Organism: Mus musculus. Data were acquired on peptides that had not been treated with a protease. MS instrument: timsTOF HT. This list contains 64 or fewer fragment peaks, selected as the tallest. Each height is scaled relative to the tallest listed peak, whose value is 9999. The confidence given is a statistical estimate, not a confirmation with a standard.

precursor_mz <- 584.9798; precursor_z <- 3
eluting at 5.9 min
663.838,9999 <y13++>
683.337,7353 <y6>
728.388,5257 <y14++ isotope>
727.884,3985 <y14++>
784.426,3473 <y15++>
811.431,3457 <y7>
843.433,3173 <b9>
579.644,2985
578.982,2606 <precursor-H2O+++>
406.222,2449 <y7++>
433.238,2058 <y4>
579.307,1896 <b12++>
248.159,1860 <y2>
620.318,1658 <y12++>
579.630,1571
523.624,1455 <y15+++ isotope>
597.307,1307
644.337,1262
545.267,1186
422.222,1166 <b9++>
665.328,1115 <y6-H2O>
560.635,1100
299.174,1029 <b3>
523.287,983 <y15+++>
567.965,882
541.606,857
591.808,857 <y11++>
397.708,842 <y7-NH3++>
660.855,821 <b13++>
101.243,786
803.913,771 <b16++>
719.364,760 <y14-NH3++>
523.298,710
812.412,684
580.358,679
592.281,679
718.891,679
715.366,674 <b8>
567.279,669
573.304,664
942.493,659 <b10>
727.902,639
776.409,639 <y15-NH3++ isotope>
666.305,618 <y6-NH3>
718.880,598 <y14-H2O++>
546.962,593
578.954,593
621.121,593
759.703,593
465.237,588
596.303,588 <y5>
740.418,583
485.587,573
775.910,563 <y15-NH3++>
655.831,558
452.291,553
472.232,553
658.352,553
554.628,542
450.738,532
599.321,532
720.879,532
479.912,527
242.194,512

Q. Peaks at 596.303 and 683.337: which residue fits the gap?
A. The gap comes to 87.034. The residue that fits is serine (S), residue mass 87.032.

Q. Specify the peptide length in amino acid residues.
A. Its length is 17 residues.

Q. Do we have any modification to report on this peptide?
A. Negative.

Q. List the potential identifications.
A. GQLKSGGSQVKSYGQTK
Assignment confidence: almost certain
Could also be: none close